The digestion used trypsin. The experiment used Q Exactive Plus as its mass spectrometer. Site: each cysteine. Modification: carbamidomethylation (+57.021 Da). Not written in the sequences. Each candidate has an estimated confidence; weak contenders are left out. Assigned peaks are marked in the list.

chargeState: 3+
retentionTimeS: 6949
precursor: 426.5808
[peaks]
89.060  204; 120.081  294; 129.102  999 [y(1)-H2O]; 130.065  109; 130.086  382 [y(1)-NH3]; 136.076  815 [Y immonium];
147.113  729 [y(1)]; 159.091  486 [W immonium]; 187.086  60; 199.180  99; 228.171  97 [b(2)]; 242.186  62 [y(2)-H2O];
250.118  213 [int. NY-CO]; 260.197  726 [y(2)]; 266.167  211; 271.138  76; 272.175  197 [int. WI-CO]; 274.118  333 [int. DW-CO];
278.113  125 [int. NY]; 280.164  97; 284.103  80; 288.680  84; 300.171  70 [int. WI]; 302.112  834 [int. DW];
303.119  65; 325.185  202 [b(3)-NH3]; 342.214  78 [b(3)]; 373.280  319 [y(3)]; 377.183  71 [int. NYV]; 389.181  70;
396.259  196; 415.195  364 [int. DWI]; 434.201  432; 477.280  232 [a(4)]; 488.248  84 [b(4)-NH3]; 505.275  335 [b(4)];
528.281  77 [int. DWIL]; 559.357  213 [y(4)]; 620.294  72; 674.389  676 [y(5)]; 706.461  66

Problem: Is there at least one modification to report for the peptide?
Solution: None to report.

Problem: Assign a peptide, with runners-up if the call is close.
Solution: VKNYVDWILK (99%)